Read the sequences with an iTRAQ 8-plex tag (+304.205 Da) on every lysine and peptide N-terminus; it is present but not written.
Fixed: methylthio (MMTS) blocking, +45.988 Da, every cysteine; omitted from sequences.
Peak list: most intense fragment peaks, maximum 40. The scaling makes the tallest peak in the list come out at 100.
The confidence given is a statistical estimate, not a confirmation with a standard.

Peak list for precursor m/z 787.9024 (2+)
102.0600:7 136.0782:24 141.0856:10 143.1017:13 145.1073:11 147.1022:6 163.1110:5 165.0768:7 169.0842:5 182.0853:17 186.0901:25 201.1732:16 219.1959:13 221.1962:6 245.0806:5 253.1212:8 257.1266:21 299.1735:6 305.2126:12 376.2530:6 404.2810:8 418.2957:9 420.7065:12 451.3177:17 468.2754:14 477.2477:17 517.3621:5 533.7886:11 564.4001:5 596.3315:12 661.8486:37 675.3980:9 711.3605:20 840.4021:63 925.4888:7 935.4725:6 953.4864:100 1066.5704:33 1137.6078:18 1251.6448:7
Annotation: 253.1212 -> y2 +AY; 468.2754 -> b1 +Y; 596.3315 -> b2 +Q; 711.3605 -> b3 +D; 840.4021 -> b4 +E; 953.4864 -> b5 +L; 1066.5704 -> b6 +I; 1137.6078 -> b7 +A; 1251.6448 -> b8 +N; 935.4725 -> b5-H2O; 925.4888 -> a5; 299.1735 -> internal IAN; 305.2126 -> tag ion
Possible peptides: {"YQDELIANAAY": "very high"}
Modifications: only the fixed ones
Elemental formula: C64[13C]7H107N16[15N]O23
Calculated monoisotopic mass: 1573.7931 Da
Precursor error: -1.8 ppm
Intensity explained: 48%
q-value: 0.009
Observed mass: 1573.790 Da
Peptide ends: one end was not made by the enzyme

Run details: Species in the dataset: Lupinus albus and Lupinus mutabilis. Sample conditions: material: embryonic axes; time: 96 h in vitro culture; medium: Heller medium. Protease for the digest: trypsin. Note that the instrument was Q Exactive.